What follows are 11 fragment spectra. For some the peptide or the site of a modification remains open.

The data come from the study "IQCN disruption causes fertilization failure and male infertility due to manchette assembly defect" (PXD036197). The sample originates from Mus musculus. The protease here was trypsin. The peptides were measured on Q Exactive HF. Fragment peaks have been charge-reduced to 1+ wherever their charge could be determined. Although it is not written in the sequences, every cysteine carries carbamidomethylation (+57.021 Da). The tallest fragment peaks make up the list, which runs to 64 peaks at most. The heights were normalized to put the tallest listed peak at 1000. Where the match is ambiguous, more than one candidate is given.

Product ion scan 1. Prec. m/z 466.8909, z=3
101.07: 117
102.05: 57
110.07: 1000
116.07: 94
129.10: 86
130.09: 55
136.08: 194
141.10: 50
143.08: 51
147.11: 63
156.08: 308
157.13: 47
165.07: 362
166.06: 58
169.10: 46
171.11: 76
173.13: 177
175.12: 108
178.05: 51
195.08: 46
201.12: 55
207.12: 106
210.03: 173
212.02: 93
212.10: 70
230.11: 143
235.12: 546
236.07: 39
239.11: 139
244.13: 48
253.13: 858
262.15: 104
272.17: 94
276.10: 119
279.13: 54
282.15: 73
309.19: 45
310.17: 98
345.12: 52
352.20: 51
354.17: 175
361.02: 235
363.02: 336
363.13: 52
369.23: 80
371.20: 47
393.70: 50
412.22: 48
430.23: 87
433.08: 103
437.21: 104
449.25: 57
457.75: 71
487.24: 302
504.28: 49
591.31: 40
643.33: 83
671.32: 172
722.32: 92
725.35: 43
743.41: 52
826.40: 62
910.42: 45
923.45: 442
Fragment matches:
101.07,imm Q
110.07,imm H
156.08,y1+
212.10,b2-CH4SO+
235.12,y2-H2O+
244.13,y4++
253.13,y2+
276.10,b2+
345.12,b3-H2O+
354.17,y6-H2O++
363.13,b3+
412.22,b4-CH4SO+
437.21,int PTTH
487.24,y4+
671.32,int PTTHPH
725.35,y6+
826.40,y7+
923.45,y8+
Plausible peptides:
- M[+15.9949]QSLPTTHPHPH: 99%
Explained intensity: 51%
Specificity: one end was not made by the enzyme

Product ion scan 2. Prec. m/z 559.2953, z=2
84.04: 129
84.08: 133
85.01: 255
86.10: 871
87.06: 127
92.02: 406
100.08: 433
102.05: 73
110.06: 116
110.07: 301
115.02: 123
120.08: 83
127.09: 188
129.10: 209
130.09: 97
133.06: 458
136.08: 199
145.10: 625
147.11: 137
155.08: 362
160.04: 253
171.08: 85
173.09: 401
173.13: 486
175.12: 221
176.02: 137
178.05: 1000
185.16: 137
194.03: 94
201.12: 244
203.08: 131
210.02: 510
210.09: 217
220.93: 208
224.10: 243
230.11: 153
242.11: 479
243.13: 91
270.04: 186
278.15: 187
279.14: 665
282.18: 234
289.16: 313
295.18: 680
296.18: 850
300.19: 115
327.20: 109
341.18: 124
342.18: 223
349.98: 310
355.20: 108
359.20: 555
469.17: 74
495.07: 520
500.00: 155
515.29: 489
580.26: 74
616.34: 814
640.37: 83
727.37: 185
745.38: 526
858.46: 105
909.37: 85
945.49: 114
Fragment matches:
84.04,imm E-H2O
86.10,imm L/I
102.05,imm E
145.10,a2+
155.08,b2-H2O+
173.09,b2+
175.12,y1+
242.11,b3-H2O+
341.18,int GVPS
342.18,y3-NH3+
355.20,b4-H2O+
359.20,y3+
515.29,y5+
616.34,y6+
727.37,y7-H2O+
745.38,y7+
945.49,y9+
Plausible peptides:
- ATSLETGVPSR: 99%
Explained intensity: 34%
Specificity: one end was not made by the enzyme

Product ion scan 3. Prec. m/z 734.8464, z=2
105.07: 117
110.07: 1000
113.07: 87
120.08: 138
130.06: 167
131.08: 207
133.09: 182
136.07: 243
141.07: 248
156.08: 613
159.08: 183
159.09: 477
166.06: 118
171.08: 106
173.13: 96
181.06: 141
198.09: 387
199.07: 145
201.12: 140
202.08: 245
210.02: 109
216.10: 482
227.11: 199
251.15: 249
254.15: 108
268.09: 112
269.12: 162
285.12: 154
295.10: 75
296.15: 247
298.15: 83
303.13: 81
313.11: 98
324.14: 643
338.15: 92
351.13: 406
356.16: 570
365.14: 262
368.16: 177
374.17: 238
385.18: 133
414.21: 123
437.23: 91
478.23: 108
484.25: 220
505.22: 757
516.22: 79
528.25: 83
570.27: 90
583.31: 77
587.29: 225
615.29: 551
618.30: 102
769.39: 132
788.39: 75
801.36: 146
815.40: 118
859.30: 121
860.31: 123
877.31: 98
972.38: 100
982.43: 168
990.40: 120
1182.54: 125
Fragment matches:
110.07,imm H
131.08,a2+
136.07,imm Y
141.07,b2-H2O+
159.08,b2+
159.09,imm W
269.12,b3-H2O+
285.12,int SQS-H2O
303.13,int SQS
356.16,b4-H2O+
365.14,int SNY
368.16,y2+
374.17,b4+
414.21,int YLH
437.23,int LHW
478.23,int ISNY
505.22,y3+
528.25,int NYLH
618.30,y4+
982.43,y7+
1182.54,y9+
Plausible peptides:
- ASQSISNYLHWY: 99%
Explained intensity: 41%
Specificity: one end was not made by the enzyme

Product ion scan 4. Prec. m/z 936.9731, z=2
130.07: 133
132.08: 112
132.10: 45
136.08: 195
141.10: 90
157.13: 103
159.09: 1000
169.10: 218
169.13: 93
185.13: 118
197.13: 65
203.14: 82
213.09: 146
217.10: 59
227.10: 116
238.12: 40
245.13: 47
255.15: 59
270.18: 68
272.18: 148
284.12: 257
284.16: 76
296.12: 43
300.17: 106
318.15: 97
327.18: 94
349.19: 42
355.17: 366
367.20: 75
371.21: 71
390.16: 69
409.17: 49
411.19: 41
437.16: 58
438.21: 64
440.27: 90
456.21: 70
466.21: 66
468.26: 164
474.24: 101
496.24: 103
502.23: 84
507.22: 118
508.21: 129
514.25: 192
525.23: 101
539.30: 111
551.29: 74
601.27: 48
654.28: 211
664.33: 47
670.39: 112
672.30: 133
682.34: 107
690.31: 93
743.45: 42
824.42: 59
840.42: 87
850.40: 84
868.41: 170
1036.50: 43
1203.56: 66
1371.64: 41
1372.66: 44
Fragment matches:
132.10,y1+
159.09,imm W
185.13,y2-H2O+
203.14,y2+
217.10,b2-H2O+
284.12,int PDA
284.16,int PVS
318.15,b3-H2O+
371.21,int AWL
468.26,int PAWL
514.25,int PVSTE
539.30,int PAWLA
601.27,b6-H2O+
670.39,y6+
672.30,b7-H2O+
690.31,b7+
1203.56,b12+
1371.64,b14+
Plausible peptides:
- FSTPDAAPVSTEPAWLAL: 90%
Explained intensity: 38%
Specificity: one end was not made by the enzyme

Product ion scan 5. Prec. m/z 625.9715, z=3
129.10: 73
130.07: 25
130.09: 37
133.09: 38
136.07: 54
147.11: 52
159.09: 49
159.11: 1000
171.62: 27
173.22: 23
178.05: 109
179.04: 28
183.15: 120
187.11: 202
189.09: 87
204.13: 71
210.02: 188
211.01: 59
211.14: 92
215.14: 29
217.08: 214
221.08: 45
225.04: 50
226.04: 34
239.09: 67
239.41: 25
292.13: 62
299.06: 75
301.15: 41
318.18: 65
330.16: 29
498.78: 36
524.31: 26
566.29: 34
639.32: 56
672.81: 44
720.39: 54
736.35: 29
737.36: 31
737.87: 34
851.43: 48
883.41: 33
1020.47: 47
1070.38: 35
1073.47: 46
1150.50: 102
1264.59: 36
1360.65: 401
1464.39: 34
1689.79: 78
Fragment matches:
129.10,y1-H2O+
130.09,y1-NH3+
147.11,y1+
159.09,imm W
159.11,a2+
183.15,int LP-CO
187.11,b2+
189.09,int SE-CO
204.13,y2+
211.14,int LP
217.08,int SE
301.15,y3-NH3+
318.18,y3+
330.16,int SEL
736.35,y6-H2O+
737.36,y12++
737.87,y12++ isotope
1150.50,y9+
1360.65,y11+
1689.79,y14+
Plausible peptides:
- SVSELPIMHQDWLNGK with a sodium ion in place of a proton (+21.982 Da) (unlocalised): 40%

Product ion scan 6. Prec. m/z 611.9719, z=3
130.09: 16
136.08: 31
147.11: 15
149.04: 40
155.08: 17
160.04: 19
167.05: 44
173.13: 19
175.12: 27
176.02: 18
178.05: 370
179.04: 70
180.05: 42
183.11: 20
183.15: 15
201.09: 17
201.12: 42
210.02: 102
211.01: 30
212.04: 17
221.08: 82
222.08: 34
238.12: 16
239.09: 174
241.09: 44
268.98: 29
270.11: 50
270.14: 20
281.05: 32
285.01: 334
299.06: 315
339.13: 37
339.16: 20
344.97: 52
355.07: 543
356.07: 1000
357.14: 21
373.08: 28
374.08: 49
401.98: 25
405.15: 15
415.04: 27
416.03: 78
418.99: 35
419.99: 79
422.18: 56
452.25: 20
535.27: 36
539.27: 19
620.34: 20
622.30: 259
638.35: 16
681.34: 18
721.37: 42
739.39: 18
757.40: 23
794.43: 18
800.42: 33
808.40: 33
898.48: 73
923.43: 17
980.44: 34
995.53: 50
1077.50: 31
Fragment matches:
175.12,y1+
238.12,b3-H2O+
339.16,b4-H2O+
405.15,y3-NH3+
422.18,y3+
452.25,b5-H2O+
535.27,y4+
622.30,y5+
638.35,b7-H2O+
721.37,y6+
739.39,b8-H2O+
757.40,b8+
808.40,y7+
923.43,y8+
980.44,y9+
1077.50,y10+
Plausible peptides:
- SPATLSVTPGDSVSLSCR: 90%
Explained intensity: 13%
Specificity: one end was not made by the enzyme

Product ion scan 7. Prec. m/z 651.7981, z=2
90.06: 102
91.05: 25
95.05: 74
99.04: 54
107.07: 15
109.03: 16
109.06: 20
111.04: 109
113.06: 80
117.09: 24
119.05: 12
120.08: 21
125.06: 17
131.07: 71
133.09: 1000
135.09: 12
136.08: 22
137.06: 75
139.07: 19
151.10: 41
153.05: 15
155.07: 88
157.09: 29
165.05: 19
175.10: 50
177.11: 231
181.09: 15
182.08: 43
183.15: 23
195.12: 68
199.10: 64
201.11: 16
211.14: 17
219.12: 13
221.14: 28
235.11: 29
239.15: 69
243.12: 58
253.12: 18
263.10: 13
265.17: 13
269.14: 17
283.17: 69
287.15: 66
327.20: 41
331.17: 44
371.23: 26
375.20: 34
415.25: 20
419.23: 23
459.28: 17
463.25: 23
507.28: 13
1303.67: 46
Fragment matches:
120.08,imm F
136.08,imm Y
182.08,y1+
235.11,a2+
253.12,y2+
263.10,b2+
463.25,y4+
Plausible peptides:
- DFDSEVFPIAY: 70%

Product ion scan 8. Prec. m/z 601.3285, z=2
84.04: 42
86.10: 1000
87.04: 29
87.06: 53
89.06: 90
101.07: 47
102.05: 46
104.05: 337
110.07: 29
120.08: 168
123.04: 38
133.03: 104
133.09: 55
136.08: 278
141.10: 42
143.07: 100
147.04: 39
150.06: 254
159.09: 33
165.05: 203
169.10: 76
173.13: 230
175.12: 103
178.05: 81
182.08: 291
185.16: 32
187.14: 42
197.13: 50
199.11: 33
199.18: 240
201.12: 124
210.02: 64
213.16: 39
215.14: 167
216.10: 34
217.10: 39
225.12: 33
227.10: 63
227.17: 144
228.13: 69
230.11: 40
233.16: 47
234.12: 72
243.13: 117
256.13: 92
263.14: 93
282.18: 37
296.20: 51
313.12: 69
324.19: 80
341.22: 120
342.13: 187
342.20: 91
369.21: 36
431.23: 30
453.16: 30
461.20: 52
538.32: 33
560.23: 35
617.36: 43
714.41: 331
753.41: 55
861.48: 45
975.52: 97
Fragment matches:
84.04,imm E-H2O
86.10,imm L/I
101.07,imm Q
102.05,a1+
104.05,imm M
150.06,y1+
215.14,a2+
225.12,b2-H2O+
243.13,b2+
256.13,int SPA
263.14,y2+
282.18,int PAL
324.19,b3-H2O+
342.20,b3+
369.21,int SPAL
431.23,y4+
538.32,b5-H2O+
753.41,b7-H2O+
Plausible peptides:
- EIVLTQSPALM: 80%

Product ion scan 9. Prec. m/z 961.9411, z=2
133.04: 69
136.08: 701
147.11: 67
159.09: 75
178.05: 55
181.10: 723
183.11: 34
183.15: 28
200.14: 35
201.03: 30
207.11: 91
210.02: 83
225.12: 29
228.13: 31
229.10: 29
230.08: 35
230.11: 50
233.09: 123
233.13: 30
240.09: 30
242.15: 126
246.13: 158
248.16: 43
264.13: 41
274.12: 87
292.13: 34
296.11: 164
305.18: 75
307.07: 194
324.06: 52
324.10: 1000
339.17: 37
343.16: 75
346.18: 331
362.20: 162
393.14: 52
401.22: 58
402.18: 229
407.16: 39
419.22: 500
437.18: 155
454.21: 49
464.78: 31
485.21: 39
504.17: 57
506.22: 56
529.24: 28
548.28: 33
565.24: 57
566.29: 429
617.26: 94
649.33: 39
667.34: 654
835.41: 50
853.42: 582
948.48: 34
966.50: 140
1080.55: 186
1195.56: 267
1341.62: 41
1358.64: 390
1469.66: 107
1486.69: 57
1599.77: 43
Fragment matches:
133.04,imm C(cam)
136.08,imm Y
147.11,y1+
159.09,imm W
242.15,int LQ
246.13,int CL-CO
248.16,y2+
264.13,int QY-CO
274.12,int CL
292.13,int QY
296.11,a2+
305.18,y3+
324.10,b2+
343.16,int ASSP
362.20,y4+
401.22,y5-H2O+
402.18,int CLQ
419.22,y5+
437.18,b3+
548.28,y6-H2O+
565.24,b4+
566.29,y6+
649.33,y7-H2O+
667.34,y7+
835.41,y8-H2O+
853.42,y8+
1195.56,y12+
1358.64,y13+
1469.66,y14-NH3+
1486.69,y14+
1599.77,y15+
Plausible peptides:
- YCLQYASSPWTFGGGTK: 99%
Explained intensity: 69%
Specificity: one end was not made by the enzyme

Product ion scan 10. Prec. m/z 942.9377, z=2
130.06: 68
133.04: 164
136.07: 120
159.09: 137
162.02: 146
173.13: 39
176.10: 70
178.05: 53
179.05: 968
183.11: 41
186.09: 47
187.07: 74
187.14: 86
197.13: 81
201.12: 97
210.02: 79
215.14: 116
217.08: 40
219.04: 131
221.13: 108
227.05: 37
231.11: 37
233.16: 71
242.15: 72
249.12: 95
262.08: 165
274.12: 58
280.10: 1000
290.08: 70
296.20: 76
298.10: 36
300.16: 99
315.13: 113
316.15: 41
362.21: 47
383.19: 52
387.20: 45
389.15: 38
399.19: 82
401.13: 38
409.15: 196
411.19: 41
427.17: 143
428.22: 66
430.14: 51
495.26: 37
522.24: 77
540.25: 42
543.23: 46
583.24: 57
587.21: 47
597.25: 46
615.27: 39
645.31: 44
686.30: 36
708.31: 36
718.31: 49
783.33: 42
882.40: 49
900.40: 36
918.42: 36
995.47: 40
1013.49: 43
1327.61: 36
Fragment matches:
133.04,imm C(cam)
159.09,imm W
173.13,int TV-CO
179.05,y1+
183.11,int TV-H2O
186.09,int QG
187.07,int GE
187.14,a2+
197.13,b2-H2O+
201.12,int TV
215.14,b2+
217.08,int DT
221.13,int FT-CO
231.11,int FT-H2O
242.15,int LQ
249.12,int FT
262.08,y2-H2O+
274.12,int SW
280.10,y2+
296.20,b3-H2O+
300.16,int GEI
315.13,int QGE
316.15,int TVD
362.21,int IFT
387.20,int SWL
389.15,int DSW
409.15,y3-H2O+
427.17,y3+
428.22,int LQGE
522.24,y4-H2O+
540.25,y4+
645.31,b6+
708.31,y6-H2O+
900.40,b8-H2O+
918.42,b8+
1013.49,b9-H2O+
1327.61,b12-H2O+
Plausible peptides:
- LTVDTDSWLQGEIFTC: 90%
Explained intensity: 74%
Specificity: one end was not made by the enzyme

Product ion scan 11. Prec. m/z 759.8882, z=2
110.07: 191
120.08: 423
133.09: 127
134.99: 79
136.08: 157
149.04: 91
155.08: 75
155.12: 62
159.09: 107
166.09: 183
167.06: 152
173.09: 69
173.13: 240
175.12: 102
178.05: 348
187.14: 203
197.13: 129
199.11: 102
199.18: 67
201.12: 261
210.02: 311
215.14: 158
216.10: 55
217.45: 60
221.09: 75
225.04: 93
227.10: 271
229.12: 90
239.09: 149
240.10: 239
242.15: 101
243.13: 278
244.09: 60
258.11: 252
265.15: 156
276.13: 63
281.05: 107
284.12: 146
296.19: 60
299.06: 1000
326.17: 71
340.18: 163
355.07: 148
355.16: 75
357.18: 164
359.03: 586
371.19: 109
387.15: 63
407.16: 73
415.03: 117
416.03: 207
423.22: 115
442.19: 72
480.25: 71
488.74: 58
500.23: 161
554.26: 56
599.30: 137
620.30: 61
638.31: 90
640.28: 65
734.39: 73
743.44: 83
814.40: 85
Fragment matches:
120.08,imm F
166.09,y1+
215.14,a2+
243.13,b2+
265.15,y2+
371.19,b3+
500.23,b4+
599.30,b5+
814.40,b8+
Plausible peptides:
- LEQEVSAGPELTVF: 90%
Explained intensity: 17%
Specificity: one end was not made by the enzyme